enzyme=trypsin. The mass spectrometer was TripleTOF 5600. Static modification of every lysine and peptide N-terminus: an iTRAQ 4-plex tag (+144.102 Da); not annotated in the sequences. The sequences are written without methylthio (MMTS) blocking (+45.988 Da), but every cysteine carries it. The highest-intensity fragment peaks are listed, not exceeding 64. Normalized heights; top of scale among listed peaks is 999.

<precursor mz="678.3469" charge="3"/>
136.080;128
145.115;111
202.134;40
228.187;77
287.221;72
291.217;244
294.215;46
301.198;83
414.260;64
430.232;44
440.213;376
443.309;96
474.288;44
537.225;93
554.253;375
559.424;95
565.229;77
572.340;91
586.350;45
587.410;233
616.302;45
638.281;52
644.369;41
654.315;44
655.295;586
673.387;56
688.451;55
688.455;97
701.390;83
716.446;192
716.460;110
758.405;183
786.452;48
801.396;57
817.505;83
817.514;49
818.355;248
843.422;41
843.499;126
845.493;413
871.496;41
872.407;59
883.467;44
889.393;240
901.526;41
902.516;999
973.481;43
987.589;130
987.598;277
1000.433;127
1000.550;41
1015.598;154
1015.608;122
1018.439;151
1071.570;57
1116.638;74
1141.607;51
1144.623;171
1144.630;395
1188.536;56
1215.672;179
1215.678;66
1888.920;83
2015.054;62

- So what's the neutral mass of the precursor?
  M = (m/z − 1.00728) × 3 = 2032.019 Da.

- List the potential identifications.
  GLKEEGIEAYTNCK (confidence 0.99)

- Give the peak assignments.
  b1+ (202.134), a2+ (287.221), y1+ (291.217), b3++ (294.215), y2+ (440.213), y3-NH3+ (537.225), y3+ (554.253), a3+ (559.424), b3+ (587.410), y4-NH3+ (638.281), int. LKEE (644.369), y4+ (655.295), a4+ (688.455), b4+ (716.460), a5+ (817.505), y5+ (818.355), b5+ (845.493), y6+ (889.393), b6+ (902.516), a7+ (987.598), y7-H2O+ (1000.433), b7+ (1015.598), y7+ (1018.439), b8+ (1144.630), y9+ (1188.536), b9+ (1215.678)

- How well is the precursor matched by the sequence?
  Calculated m/z 678.3518 implies an error of -7.2 ppm.

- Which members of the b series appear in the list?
  b1, b3, b4, b5, b6, b7, b8 and b9.